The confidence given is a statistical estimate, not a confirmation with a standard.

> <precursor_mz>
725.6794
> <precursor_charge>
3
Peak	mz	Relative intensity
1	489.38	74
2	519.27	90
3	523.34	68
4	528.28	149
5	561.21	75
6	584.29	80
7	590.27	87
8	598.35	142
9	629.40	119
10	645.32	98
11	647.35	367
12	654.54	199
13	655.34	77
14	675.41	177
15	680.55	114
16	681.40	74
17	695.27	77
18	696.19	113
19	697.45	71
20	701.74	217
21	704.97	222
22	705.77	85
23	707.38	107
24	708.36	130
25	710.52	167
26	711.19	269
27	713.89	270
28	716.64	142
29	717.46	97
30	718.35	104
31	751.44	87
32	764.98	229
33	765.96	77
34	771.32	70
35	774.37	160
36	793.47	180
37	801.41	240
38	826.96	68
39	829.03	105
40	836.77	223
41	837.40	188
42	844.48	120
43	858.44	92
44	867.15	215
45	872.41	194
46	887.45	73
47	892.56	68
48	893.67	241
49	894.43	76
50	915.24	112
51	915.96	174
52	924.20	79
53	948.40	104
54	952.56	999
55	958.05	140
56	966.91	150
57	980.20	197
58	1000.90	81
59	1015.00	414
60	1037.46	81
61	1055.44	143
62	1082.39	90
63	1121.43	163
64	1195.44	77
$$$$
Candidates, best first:
#1 DGVPADWQNVILC[Methylthio]AGASDGIK 0.90
Modifications: methylthio (MMTS) blocking on C13; Calculated monoisotopic mass: 2174.0136 Da; Precursor error: +1.3 ppm; Intensity explained: 36%; From protein: alanine transaminase (BEMITA_LOCUS6009, A0A9P0A6W7); Organism: Bemisia tabaci; Residues the ladder does not order: D1-V3, P4-V10, D18-I20
Peak identities: {"519.27": "y5", "590.27": "y6 +A", "647.35": "y7 +G", "718.35": "y8 +A", "867.15": "y9 +C[Methylthio]", "980.20": "y10 +L", "952.56": "y18++", "1082.39": "b10", "1195.44": "b11 +I", "598.35": "b11++", "764.98": "b14++ +LC[Methylthio]A", "793.47": "b15++ +G", "829.03": "b16++ +A", "872.41": "b17++ +S", "1015.00": "b20++ +DGI"}

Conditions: This one is from Bemisia tabaci. The sample: material: whole adult insects; medium: cotton seedlings. Proteolysis: trypsin. The instrument in this experiment was LTQ Orbitrap Velos. Fragment masses are of low resolution, good to about 0.5 m/z.